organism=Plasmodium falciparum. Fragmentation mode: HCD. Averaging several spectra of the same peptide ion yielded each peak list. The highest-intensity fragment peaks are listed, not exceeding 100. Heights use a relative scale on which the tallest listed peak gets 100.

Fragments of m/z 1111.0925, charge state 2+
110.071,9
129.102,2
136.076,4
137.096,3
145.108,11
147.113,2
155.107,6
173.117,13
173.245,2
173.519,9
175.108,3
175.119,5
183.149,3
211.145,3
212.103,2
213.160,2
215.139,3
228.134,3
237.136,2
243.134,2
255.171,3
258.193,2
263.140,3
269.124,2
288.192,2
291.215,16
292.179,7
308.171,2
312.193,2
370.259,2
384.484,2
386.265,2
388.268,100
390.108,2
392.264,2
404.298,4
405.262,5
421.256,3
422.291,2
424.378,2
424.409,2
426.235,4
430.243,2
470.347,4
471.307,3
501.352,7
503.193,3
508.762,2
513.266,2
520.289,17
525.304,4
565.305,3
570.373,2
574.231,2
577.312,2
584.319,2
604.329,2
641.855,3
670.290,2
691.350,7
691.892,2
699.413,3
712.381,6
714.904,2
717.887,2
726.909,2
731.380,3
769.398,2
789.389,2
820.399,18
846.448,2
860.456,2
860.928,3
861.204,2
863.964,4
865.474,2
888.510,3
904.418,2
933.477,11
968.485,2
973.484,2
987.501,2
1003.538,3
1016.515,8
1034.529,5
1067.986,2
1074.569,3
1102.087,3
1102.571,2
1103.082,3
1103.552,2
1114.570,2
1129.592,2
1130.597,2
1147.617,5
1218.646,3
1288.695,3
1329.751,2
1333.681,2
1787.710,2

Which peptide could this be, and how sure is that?
1. [+144.1021]-FLDGNELTLADC[+57.0215]NLLPK[+144.1021] [99%]

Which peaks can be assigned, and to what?
ion	m/z
y2	388.268
b6	820.399
b3	520.289
y1	291.215
whole tag	145.108
b7	933.477
b8-H2O	1016.515
b5	691.350
b1	292.179
y3	501.352
b8	1034.529
b2	405.262
b9	1147.617
y6	888.510
y8	1074.569
precursor-NH3++ M+1	1103.082
int(DC[+57.0215]NL)	503.193
b10	1218.646
y10	1288.695
int(LT)	215.139
int(NL)	228.134
y7	1003.538
int(LP-CO)	183.149
int(LP)	211.145
precursor-H2O++	1102.087
b9-NH3	1130.597
b11	1333.681
b4	577.312
y2-H2O	370.259
int(DC[+57.0215]N)	390.108
b9-H2O	1129.592
precursor-NH3++	1102.571
int(EL)	243.134